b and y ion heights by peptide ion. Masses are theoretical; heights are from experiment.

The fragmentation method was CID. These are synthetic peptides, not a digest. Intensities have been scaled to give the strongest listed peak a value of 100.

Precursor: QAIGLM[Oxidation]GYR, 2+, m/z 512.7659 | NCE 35
313.187 17 b3
356.676 17 y6++
395.204 58 y3
413.218 83 y7++
542.239 83 y4
655.323 17 y5
712.345 100 y6
825.429 25 y7

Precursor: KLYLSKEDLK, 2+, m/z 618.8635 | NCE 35
242.186 7 b2
260.197 1 y2
360.200 2 y6++
405.250 1 b3
431.755 2 b7++
489.269 5 b8++
498.274 5 y8++
545.811 21 b9++
554.816 70 y9++
862.503 1 b7
977.530 8 b8
995.541 12 y8
1090.614 31 b9
1108.625 100 y9

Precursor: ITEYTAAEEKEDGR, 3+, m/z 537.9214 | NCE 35
215.139 6 b2
232.140 3 y2
367.177 1 y6++
431.699 1 y7++
467.217 2 y8++
476.210 1 y4
502.736 5 y9++
507.245 2 b4
553.260 7 y10++
634.791 13 y11++
690.812 7 b12++
699.313 100 y12++
750.367 38 b7

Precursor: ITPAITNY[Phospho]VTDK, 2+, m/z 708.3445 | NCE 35
383.229 1 b4
496.313 3 b5
601.279 100 y10++
651.802 3 y11++
819.328 2 y6
920.376 8 y7
1033.460 3 y8
1201.550 5 y10

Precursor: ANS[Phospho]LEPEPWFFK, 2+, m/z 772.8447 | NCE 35
294.181 4 y2
353.086 1 b3
427.216 2 y6++
441.250 5 y3
475.742 1 y7++
540.263 2 y8++
595.212 28 b5
627.329 4 y4
680.305 2 y10++
692.265 3 b6
724.382 40 y5
737.326 5 y11++
821.308 5 b7
950.477 100 y7
1079.520 17 y8
1104.440 4 b9
1192.604 1 y9
1251.508 3 b10
1359.602 1 y10
1398.577 2 b11

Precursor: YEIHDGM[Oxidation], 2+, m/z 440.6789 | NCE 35
166.053 6 y1
223.075 4 y2
293.113 53 b2
338.102 7 y3
406.197 4 b3
475.161 12 y4
543.256 10 b4
588.245 100 y5
658.283 8 b5
715.305 10 b6
717.287 15 y6

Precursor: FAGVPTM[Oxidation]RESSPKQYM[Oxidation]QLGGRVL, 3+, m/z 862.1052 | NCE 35
276.134 7 b3
375.203 3 b4
501.314 10 y5
614.398 7 y6
703.385 17 y12++
742.457 10 y7
746.901 3 y13++
766.880 7 b14++
790.417 17 y14++
889.492 7 y8
1005.482 10 b9
1006.506 3 y17++
1042.501 7 b18++
1052.556 10 y9
1105.556 100 y19++
1179.546 10 b11
1180.614 13 y10
1183.601 13 y21++

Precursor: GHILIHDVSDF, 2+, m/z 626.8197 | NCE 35
195.088 9 b2
281.113 5 y2
308.172 13 b3
368.145 6 y3
393.716 9 b7++
421.256 7 b4
443.251 17 b8++
467.214 3 y4
486.767 15 b9++
534.340 15 b5
544.280 100 b10++
582.241 9 y5
598.309 10 y10++
671.399 8 b6
719.299 13 y6
786.426 8 b7
832.384 11 y7
885.494 33 b8
945.468 20 y8
972.526 10 b9
1058.552 17 y9
1087.553 5 b10

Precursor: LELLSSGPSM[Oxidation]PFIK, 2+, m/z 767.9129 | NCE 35
243.134 16 b2
260.197 3 y2
356.218 33 b3
407.265 2 y3
469.302 20 b4
504.318 95 y4
533.766 5 y10++
556.334 13 b5
590.308 6 y11++
643.366 16 b6
646.850 36 y12++
651.353 6 y5
700.388 21 b7
711.371 1 y13++
738.385 2 y6
835.438 81 y7
884.472 3 b9
892.460 90 y8
979.492 67 y9
1031.508 46 b10
1066.524 100 y10
1179.608 22 y11
1275.629 5 b12
1292.692 5 y12
1388.713 19 b13